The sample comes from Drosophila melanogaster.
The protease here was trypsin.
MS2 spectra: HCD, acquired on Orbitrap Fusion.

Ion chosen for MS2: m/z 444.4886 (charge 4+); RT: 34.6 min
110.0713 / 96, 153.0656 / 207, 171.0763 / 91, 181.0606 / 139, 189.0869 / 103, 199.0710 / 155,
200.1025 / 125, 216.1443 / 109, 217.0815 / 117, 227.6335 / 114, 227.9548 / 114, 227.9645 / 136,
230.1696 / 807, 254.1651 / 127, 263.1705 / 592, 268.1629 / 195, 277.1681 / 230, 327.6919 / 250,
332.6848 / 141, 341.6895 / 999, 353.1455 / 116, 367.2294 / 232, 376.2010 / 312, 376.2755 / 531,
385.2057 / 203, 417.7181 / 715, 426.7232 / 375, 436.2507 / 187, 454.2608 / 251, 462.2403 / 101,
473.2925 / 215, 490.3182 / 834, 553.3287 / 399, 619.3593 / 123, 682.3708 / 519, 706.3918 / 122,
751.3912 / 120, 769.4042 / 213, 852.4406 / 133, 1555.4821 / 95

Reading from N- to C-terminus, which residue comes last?
K = lysine.

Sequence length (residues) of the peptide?
The peptide is 12 residues long.

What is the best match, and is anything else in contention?
(+229.16)-HSVESTAQSENK(+229.16) [99%]

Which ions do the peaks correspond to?
imm. H at 110.0713; internal-ST-18 at 171.0763; internal-ST at 189.0869; internal-ES-18 at 199.0710; internal-AQ at 200.1025; internal-ES at 217.0815; b_2^2 at 227.6335; tag ion at 230.1696; b_3-18^2 at 268.1629; b_3^2 at 277.1681; b_4-18^2 at 332.6848; b_4^2 at 341.6895; b_1 at 367.2294; b_5-18^2 at 376.2010; y_1 at 376.2755; b_5^2 at 385.2057; b_6-18^2 at 426.7232; b_2-18 at 436.2507; b_2 at 454.2608; b_7-18^2 at 462.2403; y_2-17 at 473.2925; y_2 at 490.3182; b_3 at 553.3287; y_3 at 619.3593; b_4 at 682.3708; y_4 at 706.3918; b_5-18 at 751.3912; b_5 at 769.4042; b_6-18 at 852.4406

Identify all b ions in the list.
b1, b2, b3, b4 and b5.

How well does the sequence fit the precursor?
The mass error is -0.6 ppm, as the calculated m/z is 444.4888.